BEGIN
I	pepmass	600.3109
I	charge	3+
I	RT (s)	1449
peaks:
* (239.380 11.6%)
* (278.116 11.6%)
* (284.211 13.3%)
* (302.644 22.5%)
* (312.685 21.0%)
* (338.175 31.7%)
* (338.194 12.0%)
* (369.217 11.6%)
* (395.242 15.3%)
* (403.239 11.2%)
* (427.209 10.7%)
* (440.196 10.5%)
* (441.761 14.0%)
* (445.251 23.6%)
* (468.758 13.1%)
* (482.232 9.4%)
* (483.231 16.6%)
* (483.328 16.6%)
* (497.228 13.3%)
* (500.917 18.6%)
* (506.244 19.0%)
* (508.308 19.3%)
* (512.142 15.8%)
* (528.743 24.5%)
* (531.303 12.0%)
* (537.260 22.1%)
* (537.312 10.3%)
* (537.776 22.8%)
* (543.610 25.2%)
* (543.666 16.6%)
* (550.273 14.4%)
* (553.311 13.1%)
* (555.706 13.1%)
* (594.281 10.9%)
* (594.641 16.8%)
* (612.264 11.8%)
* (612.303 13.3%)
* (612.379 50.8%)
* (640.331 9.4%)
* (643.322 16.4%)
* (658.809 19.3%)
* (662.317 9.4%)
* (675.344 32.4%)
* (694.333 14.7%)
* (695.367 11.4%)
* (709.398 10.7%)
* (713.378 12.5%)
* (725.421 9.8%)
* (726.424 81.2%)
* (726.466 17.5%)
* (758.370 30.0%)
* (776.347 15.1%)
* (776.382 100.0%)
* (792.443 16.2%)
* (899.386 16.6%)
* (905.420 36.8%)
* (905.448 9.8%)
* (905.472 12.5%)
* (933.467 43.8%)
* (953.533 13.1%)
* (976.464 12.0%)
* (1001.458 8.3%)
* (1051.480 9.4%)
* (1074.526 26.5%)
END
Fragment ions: 302.644 y4²⁺; 338.175 y5²⁺ +A; 776.382 y6 +T; 905.420 y7 +E; 976.464 y8 +A; 537.260 y9²⁺ +P; 594.281 y10²⁺ +N; 658.809 y11²⁺ +E; 694.333 y12²⁺ +A; 758.370 y13²⁺ +K; 543.610 y14³⁺ +I; 483.328 b5; 612.379 b6 +E; 726.424 b7 +N; 528.743 y9-NH3²⁺; 709.398 b7-NH3; 403.239 b8-H2O²⁺; 594.641 precursor-NH3³⁺
Ranking:
1) GIIKAENPAETAHEYR	secure
Mass error: +5.5 ppm
Matched intensity: 43%
Bond coverage: 11 of 15
Precursor neutral mass: 1797.911 Da

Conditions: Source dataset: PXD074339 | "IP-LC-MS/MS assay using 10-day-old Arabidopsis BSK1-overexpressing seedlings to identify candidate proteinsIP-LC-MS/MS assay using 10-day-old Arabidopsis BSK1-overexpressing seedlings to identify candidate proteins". The biological source of the sample is Arabidopsis thaliana. Recorded for this sample: material: seedlings; time: 10 days; extract: anti-GFP immunoprecipitation. Proteolytic enzyme: trypsin. Precursors were fragmented using CID; instrument: timsTOF Pro.